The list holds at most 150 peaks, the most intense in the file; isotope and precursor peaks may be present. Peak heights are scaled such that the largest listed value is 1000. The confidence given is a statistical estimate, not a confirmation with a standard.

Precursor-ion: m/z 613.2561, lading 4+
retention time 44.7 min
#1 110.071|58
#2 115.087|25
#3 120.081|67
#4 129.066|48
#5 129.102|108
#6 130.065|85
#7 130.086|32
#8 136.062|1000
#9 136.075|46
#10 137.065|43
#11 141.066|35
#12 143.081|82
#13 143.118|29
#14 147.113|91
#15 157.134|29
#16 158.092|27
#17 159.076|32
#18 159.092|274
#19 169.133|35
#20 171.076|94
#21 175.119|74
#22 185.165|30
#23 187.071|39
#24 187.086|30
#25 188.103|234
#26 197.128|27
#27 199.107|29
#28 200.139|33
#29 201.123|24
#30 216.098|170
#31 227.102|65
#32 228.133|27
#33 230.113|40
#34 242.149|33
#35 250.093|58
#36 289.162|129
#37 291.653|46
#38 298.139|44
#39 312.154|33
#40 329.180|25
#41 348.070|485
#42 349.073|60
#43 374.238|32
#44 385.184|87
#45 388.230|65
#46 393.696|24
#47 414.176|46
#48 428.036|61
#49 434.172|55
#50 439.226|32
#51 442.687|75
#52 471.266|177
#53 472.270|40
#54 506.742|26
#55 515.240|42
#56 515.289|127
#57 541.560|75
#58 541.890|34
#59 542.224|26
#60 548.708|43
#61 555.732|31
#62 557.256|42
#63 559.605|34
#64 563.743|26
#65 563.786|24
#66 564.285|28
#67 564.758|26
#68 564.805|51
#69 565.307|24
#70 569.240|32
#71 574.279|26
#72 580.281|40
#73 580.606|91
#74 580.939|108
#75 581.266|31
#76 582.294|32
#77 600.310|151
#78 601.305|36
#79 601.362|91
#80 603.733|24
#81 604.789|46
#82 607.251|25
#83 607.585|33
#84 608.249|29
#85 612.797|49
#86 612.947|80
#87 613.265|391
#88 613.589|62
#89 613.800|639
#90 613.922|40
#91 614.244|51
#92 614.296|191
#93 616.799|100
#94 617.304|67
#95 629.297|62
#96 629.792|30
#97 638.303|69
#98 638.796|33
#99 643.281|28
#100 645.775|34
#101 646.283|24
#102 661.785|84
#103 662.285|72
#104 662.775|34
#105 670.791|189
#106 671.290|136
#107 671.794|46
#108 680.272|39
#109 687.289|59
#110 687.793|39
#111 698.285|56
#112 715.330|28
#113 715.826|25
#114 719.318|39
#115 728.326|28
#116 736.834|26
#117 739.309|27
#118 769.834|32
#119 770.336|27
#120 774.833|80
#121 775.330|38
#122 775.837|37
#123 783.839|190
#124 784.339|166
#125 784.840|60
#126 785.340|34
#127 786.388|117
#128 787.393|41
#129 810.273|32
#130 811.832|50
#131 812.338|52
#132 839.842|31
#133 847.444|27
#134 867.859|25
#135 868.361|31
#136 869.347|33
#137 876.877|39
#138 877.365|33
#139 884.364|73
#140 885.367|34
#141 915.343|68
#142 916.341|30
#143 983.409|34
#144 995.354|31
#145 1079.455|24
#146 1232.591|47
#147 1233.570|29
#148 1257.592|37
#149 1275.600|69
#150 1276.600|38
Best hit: EFHGEEADKPAEPEWET(+79.97)VNR
Estimated probability: 0.90
Mods: phosphorylation on T17
Precursor error: -11.0 ppm
Matched intensity: 33%
Backbone bonds with an ion: 10 of 19
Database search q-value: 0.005
From protein: Chaperone protein HtpG (htpG, Q9I3C5)
Position in protein: 216-235
Neutral mass: 2448.995 Da
Residues the ladder does not order: E1-H3, G4-D8, K9-E12
Marked peaks:
ion	m/z
immonium H	110.07
immonium F	120.08
y1-NH3	158.09
immonium W	159.09
y1	175.12
y2	289.16
internal PAE	298.14
y3	388.23
y6-H3PO4 2+	393.70
b3	414.18
y6-NH3 2+	434.17
y6 2+	442.69
y4-H3PO4	471.27
y4-H3PO4 13C	472.27
y8-H3PO4 2+	506.74
internal EPEW	542.22
y8 2+	555.73
y4	569.24
y5-H3PO4	600.31
precursor 4+	613.27
b12-H2O 2+	661.79
b12-H2O 2+ 13C	662.29
b12 2+	670.79
b12 2+ 13C	671.29
b12 2+ 13C2	671.79
y5-H2O	680.27
y5	698.29
b13 2+	719.32
b14-H2O 2+	774.83
b14-H2O 2+ 13C	775.33
b14-H2O 2+ 13C2	775.84
b14 2+	783.84
b14 2+ 13C	784.34
b14 2+ 13C2	784.84
b14 2+ 13C3	785.34
y6-H3PO4	786.39
y6-H3PO4 13C	787.39
b15-NH3 2+	868.36
b15 2+	876.88
y6	884.36
y6 13C	885.37
b8	915.34
b8 13C	916.34

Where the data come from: Sample origin: Pseudomonas aeruginosa PAO1. Experimental condition: strain: PAO1; genotype: overexpression of pfkA-pfkB-pfpC (KKP) from pHERD20T; treatment: L-arabinose induction; medium: LB with ampicillin. The digest was prepared with trypsin. Instrument: Q Exactive HF; fragmentation: HCD.